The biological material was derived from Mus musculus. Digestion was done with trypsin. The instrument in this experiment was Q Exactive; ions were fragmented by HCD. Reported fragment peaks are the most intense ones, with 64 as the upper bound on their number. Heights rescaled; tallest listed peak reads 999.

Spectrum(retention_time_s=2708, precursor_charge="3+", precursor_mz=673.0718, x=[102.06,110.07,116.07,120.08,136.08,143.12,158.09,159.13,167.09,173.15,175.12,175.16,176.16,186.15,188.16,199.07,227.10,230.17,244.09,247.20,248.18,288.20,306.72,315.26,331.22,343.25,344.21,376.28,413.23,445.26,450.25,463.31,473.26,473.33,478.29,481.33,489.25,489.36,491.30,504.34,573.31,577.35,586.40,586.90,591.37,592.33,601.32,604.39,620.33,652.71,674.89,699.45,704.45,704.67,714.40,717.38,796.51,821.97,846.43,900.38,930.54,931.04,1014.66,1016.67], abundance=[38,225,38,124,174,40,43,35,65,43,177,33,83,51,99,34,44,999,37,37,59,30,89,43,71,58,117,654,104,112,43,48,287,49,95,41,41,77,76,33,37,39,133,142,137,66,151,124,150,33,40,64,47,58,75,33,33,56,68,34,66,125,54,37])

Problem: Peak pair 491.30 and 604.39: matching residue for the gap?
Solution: Gap: 113.09 | Match: leucine or isoleucine (L/I) | Residue mass: 113.08

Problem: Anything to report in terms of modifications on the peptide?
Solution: Yes, record a TMT 6/10/11-plex tag on the N-terminus, a TMT 6/10/11-plex tag on K8 and a TMT 6/10/11-plex tag on K11.

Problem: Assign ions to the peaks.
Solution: y1+ (376.28) | y2+ (491.30) | y3+ (604.39) | y4++ (481.33) | y6++ (586.40) | y8++ (699.45) | b1+ (344.21) | b2+ (473.26) | b3+ (620.33) | b4+ (717.38) | b5+ (846.43) | a2+ (445.26) | a3+ (592.33) | internal PIK(tmt)LD (796.51) | imm E (102.06) | imm F (120.08) | whole tag (230.17) | y6++ M+1 (586.90)

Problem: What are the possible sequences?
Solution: (tmt)-NEFPEPIK(tmt)LDK(tmt)
How sure: almost certain, 99%
Competing matches: none found

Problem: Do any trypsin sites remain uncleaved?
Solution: Yes, 1; the enzyme did not cut after K8.

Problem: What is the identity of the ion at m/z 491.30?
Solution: m/z 491.30 is identified as y2+, representing the last 2 residues (DK), charge 1+.

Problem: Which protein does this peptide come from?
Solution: Ras-related protein Rab-7a (Rab7a, P51150), residues 184 to 194.

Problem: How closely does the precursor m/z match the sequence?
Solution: The m/z calculates to 673.0694, so the error is +3.5 ppm.